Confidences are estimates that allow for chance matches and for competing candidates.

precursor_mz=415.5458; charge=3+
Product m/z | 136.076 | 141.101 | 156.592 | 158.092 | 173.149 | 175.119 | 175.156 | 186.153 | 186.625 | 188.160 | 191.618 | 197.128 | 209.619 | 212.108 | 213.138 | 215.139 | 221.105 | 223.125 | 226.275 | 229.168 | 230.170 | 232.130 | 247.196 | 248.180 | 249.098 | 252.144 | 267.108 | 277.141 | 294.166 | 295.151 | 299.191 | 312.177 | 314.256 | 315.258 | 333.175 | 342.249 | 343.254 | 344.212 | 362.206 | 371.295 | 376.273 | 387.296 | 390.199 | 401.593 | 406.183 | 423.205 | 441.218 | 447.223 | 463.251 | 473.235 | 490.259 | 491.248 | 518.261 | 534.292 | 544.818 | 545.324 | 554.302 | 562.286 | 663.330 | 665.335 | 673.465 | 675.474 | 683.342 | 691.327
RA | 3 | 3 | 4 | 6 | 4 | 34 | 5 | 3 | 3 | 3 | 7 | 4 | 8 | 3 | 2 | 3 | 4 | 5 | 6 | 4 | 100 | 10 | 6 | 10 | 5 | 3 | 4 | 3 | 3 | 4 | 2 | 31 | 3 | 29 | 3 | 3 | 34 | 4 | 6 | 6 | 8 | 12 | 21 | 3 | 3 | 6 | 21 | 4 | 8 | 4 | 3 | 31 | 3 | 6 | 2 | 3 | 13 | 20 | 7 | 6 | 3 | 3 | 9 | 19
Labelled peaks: 175.119 = y1 +R, 312.177 = y2 +H, 156.592 = y2^2, 441.218 = y3 +E, 554.302 = y4 +I, 683.342 = y5 +E, 390.199 = b1 +(tmt)-C(cam), 491.248 = b2 +T, 562.286 = b3 +A, 691.327 = b4 +E, 158.092 = y1-NH3, 294.166 = y2-H2O, 295.151 = y2-NH3, 423.205 = y3-H2O, 212.108 = y3-H2O^2, 665.335 = y5-H2O, 333.175 = y5-H2O^2, 473.235 = b2-H2O, 362.206 = a1, 463.251 = a2, 534.292 = a3, 663.330 = a4, 249.098 = internal EH-H2O, 267.108 = internal EH, 230.170 = cleaved tag
Rank 1: (tmt)-C(cam)TAEIEHR - 0.99
Monoisotopic mass: 1243.6182 Da
Backbone bonds with an ion: 7 of 7
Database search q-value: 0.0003
Taxon: Homo sapiens
Order not shown by the fragments: none

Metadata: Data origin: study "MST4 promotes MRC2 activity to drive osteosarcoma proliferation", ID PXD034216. Organism(s): Homo sapiens. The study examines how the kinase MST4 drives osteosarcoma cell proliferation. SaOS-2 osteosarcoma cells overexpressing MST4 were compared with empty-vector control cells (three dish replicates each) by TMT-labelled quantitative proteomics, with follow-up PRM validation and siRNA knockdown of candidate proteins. Experimental condition: strain: SaOS-2; material: osteosarcoma cells; tmt mix: MST4 overexpression and empty vector control, three replicates each. Digestion of the proteins employed trypsin. Recorded with HCD fragmentation (instrument: Orbitrap Fusion).